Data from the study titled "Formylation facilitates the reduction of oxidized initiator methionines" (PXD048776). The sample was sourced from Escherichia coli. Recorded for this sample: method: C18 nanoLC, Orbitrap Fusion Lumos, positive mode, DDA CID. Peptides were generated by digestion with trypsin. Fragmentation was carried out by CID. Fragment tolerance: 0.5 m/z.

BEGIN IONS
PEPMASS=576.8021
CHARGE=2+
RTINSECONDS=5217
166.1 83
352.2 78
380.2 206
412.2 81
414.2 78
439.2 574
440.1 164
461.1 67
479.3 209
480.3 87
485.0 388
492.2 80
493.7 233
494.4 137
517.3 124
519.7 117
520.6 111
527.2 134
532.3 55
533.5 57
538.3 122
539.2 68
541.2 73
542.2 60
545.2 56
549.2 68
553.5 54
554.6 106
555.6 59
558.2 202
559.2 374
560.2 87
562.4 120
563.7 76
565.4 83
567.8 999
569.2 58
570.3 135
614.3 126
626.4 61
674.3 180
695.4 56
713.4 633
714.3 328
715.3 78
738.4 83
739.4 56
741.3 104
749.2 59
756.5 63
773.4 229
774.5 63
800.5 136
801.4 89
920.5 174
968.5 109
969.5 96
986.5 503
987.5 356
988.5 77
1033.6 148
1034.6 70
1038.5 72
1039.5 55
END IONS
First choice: VVNVDFVM[Oxidation]LT (confidence 99%)
Mods: oxidation on M8
Monoisotopic mass: 1151.5896 Da
Precursor mass error: -0.0 ppm
Matched intensity: 28%
From protein: 2,3-bisphosphoglycerate-independent phosphoglycerate mutase (gpmI, Q8XDE9)
Protein positions: 287-296
Organism: Escherichia coli
Residues whose order the peaks leave open: V1-V4
Ions assigned: {"y_3": 380.2, "b_4": 412.2, "y_4": 479.3, "y_4 13C": 480.3, "b_5": 527.2, "p-H2O²⁺": 567.8, "y_5": 626.4, "b_6": 674.3, "y_6": 741.3, "b_7-NH3": 756.5, "b_7": 773.4, "b_7 13C": 774.5, "b_8": 920.5, "b_9": 1033.6, "b_9 13C": 1034.6}